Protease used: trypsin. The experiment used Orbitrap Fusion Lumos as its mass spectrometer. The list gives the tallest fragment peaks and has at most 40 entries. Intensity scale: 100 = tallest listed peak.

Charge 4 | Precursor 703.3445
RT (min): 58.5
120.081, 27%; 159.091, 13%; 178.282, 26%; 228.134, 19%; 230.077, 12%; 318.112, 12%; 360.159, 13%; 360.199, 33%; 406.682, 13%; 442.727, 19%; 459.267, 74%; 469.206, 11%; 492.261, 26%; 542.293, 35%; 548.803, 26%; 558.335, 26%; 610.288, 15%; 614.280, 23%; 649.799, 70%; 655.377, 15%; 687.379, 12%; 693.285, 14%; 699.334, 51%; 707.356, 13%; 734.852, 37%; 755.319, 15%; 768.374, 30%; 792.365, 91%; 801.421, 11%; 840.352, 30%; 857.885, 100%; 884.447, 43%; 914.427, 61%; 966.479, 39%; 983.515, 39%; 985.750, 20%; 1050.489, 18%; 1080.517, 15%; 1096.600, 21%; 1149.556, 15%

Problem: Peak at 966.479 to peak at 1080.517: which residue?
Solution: The gap amounts to 114.038; the matching residue is asparagine (N) at residue mass 114.043.

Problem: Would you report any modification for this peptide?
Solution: Yes. Reportable: oxidation on M16.

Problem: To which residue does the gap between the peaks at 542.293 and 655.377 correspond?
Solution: Observed 113.084, residue mass 113.084, matched to leucine or isoleucine (L/I).

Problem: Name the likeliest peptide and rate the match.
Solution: VQTNVLNDVIMDAVAM[Oxidation]NPTPTHNGSR (firm, 99%)

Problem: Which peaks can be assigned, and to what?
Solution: 228.13 -> b2, 230.08 -> internal ND, 318.11 -> internal MDA, 360.16 -> internal IMD, 542.29 -> b5, 614.28 -> y11++, 649.80 -> y12++, 655.38 -> b6, 699.33 -> y13++, 734.85 -> y14++, 768.37 -> y7, 792.37 -> y15++, 857.89 -> y16++, 884.45 -> b8, 914.43 -> y17++, 966.48 -> y9, 983.52 -> b9, 1080.52 -> y10, 1096.60 -> b10